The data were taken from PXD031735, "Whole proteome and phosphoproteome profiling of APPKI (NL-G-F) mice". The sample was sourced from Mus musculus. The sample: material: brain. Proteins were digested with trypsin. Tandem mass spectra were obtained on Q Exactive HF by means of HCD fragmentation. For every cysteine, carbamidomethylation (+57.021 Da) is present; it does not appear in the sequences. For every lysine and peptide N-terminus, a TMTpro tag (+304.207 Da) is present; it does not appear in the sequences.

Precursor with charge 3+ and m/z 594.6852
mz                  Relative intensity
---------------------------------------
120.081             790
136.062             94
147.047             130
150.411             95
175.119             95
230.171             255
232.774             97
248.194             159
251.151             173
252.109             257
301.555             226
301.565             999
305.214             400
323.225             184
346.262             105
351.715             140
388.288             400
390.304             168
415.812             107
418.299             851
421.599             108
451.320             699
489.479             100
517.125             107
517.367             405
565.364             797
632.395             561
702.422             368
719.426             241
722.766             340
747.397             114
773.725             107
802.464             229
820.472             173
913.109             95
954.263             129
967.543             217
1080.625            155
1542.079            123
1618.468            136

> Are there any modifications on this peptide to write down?
Yep: deamidation on N3.

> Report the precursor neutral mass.
A neutral mass of 1781.034 Da follows from (m/z − 1.00728) × 3.

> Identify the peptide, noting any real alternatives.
{"LVN[Deamidated]STFLHNK": "confident"}

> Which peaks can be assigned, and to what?
120.081 → immonium F
251.151 → internal LH
252.109 → internal HN
305.214 → cleaved tag
351.715 → y3^2
390.304 → a1
418.299 → b1
451.320 → y1
517.367 → b2
565.364 → y2
632.395 → b3
702.422 → y3
719.426 → b4
802.464 → b5-18
820.472 → b5
967.543 → b6
1080.625 → b7

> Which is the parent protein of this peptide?
Synaptic vesicle glycoprotein 2A (Sv2a, Q9JIS5), residues 571 to 580.

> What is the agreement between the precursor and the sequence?
m/z (calc) = 594.6850; error = +0.3 ppm.